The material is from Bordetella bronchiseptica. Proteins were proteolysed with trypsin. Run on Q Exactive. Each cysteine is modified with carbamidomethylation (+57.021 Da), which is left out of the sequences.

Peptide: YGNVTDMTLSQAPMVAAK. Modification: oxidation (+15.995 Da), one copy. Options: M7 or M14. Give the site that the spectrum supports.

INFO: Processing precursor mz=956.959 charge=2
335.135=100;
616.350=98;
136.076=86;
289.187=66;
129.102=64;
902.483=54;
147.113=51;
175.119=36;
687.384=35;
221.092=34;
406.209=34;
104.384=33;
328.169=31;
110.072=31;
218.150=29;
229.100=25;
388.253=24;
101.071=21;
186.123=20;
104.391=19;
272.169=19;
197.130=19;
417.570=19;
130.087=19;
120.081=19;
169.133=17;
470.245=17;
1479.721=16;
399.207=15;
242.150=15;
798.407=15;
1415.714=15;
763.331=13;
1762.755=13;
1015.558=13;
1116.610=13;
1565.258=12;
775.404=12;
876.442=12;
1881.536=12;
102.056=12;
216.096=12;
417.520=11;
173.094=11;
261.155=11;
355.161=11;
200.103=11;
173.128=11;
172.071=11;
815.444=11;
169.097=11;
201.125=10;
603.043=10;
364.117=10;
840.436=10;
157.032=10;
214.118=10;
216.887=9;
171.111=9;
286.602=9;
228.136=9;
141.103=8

Modification site M7, peptide YGNVTDM[Oxidation]TLSQAPMVAAK. Checked against y6 at 616.350, y7 at 687.384 and y9 at 902.483: M7 fits, no fit for M14.

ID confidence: 99%
What each peak is:
ion	m/z
y1	147.113
y2	218.150
y3	289.187
y4	388.253
y6	616.350
y7	687.384
y8	815.444
y9	902.483
y10	1015.558
y11	1116.610
y14	1479.721
b2	221.092
b3	335.135
y1-H2O	129.102
y1-NH3	130.087
y2-NH3	201.125
y14-CH4SO	1415.714
internal AP-CO	141.103
internal AP	169.097
internal VA	171.111
internal GN	172.071
internal NV-CO	186.123
internal QA	200.103
internal NV	214.118
internal SQ	216.096
internal PM	229.100
internal VAA	242.150
internal PMV	328.169
internal TDM[Oxidation]	364.117
internal APMV	399.207
internal PMVAA	470.245
imm Q	101.071
imm Y	136.076